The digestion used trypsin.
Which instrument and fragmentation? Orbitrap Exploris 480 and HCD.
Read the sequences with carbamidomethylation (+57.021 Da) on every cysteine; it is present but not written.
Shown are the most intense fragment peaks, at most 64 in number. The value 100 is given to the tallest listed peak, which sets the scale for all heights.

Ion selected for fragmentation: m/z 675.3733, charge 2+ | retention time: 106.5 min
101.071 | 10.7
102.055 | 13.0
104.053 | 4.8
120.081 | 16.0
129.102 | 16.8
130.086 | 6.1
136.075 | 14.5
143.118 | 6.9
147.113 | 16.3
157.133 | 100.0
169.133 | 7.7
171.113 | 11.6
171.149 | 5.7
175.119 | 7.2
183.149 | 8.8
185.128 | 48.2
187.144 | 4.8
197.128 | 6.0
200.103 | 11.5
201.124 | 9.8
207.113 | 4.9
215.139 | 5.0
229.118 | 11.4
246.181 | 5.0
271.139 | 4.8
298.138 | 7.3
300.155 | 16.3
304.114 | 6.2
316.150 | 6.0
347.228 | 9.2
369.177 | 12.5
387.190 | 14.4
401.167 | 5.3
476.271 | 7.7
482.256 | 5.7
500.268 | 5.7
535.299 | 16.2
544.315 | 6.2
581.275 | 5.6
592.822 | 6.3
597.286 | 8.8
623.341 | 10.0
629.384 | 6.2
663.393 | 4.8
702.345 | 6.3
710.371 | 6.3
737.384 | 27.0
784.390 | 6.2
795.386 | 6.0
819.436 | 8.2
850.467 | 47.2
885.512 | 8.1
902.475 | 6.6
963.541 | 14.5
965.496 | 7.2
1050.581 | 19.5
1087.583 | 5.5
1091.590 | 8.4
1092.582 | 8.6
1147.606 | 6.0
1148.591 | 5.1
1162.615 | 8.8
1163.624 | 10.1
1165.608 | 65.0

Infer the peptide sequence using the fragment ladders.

The precursor has m/z 675.3733 and charge 2+, which gives a neutral mass of 1348.732 Da.

For the y series, read from the C-terminus and start from water plus a proton (19.018):
y1 147.113: +128.095 = K
y2 246.181: +99.068 = V
y3 347.228: +101.047 = T
y4 476.271: +129.043 = E
y5 623.341: +147.070 = F
y6 737.384: +114.043 = N
y7 850.467: +113.083 = L/I
y9 1050.581: +200.114 = a gap that fits L/I + S, or T + V (order open)
y10 1165.608: +115.027 = D
End of the y ladder to MH+: 184.13 = a gap that fits A + L/I (order open)

b ladder (N-terminus first), start = proton (1.007):
b2 185.128: +184.121 = a gap that fits A + L/I (order open)
b3 300.155: +115.027 = D
b4 387.190: +87.035 = S
b5 500.268: +113.078 = L/I

What the steps support is (184.121 Da)DSLLNFETVK; they leave the rest open. Leu and Ile weigh the same, so both are written L.

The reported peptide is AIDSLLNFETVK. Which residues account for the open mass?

AI accounts for the 184.121 gap (calc. 184.121).
Total: 1348.724 Da calculated, 1348.732 Da from the precursor.

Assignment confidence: 90%
Identified fragments:
  157.133 a2
  1165.608 y10
  185.128 b2
  850.467 y7
  737.384 y6
  1050.581 y9
  129.102 y1-H2O
  300.155 b3
  147.113 y1
  120.081 imm. F
  387.190 b4
  102.055 imm. E
  369.177 b4-H2O
  229.118 ID internal
  623.341 y5
  201.124 SL internal
  347.228 y3
  476.271 y4
  298.138 IDS-H2O internal
  710.371 b7-NH3
  130.086 y1-NH3
  1147.606 y10-H2O
  316.150 IDS internal
  482.256 b5-H2O
  500.268 b5
  1148.591 y10-NH3
  246.181 y2
Another precursor seems to contribute: GKTDLISVAVEPTDSPVIAQALAGEEIKPGPHK [z=5] - y5 535.299, y6 663.393, y10 1091.590, y11 1162.615